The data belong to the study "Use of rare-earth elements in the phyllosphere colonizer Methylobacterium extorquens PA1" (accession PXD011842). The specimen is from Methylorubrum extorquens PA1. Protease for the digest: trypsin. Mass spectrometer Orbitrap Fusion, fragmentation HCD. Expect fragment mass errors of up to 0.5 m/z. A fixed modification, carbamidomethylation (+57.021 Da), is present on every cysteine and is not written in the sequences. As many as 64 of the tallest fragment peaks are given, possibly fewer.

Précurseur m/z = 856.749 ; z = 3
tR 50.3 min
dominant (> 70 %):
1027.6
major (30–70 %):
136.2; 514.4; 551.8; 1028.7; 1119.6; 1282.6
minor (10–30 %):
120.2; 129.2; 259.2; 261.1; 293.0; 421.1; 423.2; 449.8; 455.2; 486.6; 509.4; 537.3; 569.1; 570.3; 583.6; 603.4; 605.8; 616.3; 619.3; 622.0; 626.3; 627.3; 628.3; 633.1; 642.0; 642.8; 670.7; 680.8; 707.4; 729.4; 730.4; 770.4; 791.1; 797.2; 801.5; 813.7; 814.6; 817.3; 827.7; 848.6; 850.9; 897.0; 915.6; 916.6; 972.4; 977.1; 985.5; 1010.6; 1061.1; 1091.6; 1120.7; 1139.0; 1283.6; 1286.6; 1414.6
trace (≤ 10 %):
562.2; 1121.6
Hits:
#1 GTREGDLADGFYMQPTVFKGHNK | 0.99
PTMs: none
Molecular formula: C113H170N32O35S
Theoretical neutral mass: 2567.2227 Da
Share of listed intensity explained: 52%
Bonds covered: 11 of 22
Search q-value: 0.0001
Taxon: Methylorubrum extorquens
Fragment matches:
120.2 imm. F
129.2 y1-H2O
136.2 imm. Y
261.1 y2
455.2 y4
514.4 y9++
616.3 b6
642.0 b12++
707.4 b13++
729.4 b7
730.4 y6
770.4 b21+++
827.7 y14++
850.9 parent-H2O+++
972.4 b10
977.1 y17++
1027.6 y9
1028.7 y9 iso1
1119.6 b11
1120.7 b11 iso1
1282.6 b12
1283.6 b12 iso1
1286.6 y11